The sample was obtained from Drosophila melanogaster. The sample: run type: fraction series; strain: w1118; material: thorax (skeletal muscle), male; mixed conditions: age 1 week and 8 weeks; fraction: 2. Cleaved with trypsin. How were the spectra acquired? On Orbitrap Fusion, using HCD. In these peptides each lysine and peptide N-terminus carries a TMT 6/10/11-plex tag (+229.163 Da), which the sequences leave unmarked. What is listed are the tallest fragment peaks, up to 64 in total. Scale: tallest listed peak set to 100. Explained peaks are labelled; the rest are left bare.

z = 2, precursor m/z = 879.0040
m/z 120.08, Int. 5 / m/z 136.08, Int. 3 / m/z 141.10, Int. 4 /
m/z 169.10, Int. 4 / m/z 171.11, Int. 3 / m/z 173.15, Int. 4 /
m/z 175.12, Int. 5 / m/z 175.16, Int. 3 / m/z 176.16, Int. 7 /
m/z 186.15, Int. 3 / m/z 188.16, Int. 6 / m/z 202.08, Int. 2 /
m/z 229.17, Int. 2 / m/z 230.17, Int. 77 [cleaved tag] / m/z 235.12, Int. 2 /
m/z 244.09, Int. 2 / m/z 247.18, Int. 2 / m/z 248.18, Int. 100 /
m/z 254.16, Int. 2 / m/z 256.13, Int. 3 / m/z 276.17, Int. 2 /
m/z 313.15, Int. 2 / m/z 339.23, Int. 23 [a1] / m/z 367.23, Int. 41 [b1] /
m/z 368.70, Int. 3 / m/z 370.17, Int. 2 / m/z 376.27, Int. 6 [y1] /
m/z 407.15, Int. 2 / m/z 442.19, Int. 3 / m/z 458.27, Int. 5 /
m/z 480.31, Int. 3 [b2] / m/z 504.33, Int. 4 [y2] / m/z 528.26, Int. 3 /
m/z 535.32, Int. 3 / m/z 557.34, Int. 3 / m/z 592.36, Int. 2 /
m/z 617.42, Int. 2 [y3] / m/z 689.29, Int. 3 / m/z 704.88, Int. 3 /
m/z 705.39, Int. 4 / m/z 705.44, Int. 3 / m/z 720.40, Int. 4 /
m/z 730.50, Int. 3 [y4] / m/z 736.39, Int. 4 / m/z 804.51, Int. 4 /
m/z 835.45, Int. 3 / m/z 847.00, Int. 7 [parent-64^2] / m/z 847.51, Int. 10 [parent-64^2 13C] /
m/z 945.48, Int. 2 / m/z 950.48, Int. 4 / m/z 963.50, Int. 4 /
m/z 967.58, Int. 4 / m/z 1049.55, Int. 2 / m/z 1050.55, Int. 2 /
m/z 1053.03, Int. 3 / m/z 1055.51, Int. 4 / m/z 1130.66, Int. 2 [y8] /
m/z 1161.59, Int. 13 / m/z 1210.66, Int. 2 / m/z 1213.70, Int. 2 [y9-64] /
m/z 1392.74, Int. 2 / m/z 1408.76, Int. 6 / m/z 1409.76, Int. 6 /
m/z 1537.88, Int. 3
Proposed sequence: HLM[Oxidation]GVEDLLQK
Conf.: secure
Lower-ranked matches: -
Elemental formula: C72[13C]8H135N17[15N]2O22S
Precursor error: -1.4 ppm
Explained intensity: 40%
Bond coverage: 7 of 10
Precursor neutral mass: 1755.993 Da
Residues whose order the peaks leave open: G4-D7